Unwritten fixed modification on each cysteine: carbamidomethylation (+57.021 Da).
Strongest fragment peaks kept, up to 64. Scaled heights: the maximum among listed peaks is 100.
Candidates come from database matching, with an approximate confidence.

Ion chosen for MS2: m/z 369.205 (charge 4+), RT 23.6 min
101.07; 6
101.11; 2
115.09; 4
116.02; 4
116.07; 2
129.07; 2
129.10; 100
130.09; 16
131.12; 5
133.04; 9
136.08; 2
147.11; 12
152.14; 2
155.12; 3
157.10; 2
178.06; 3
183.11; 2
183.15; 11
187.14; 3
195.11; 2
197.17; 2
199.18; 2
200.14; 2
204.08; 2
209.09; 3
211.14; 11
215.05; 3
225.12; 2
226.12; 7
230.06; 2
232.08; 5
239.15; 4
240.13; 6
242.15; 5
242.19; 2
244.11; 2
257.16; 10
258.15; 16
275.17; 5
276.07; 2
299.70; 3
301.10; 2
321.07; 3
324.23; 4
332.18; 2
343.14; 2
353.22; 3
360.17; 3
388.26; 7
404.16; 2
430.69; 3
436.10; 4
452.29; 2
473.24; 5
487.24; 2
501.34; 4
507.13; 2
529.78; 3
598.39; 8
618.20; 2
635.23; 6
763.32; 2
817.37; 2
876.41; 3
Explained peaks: 147.11 (y_1+), 275.17 (y_2+), 388.26 (y_3+), 501.34 (y_4+), 598.39 (y_5+), 299.70 (y_5++), 242.19 (b_2+), 876.41 (b_7+), 487.24 (b_8++), 129.10 (y_1-H2O+), 130.09 (y_1-NH3+), 257.16 (y_2-H2O+), 258.15 (y_2-NH3+), 324.23 (internal PLL), 360.17 (internal KAC), 404.16 (internal CDK), 436.10 (internal CCD), 452.29 (internal PLLQ), 507.13 (internal ACCD), 101.07 (immonium Q), 101.11 (immonium K), 133.04 (immonium C(cam))
Peptide call: LKACCDKPLLQK, firm, 99%
Theoretical neutral mass: 1472.7843 Da; Matched intensity: 61%; Bond coverage: 6 of 11; Protein: Albumin (ALB, P35747); Protein positions: 298-309; Taxon: Equus caballus; Precursor neutral mass: 1472.791 Da; Order not shown by the fragments: L1-K2, A3-K7

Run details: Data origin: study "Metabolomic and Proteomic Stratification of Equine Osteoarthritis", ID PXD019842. Taxon: Equus caballus. Sample details: material: synovial fluid; extract: native (no depletion). Cleavage enzyme: trypsin. MS instrument: Q Exactive.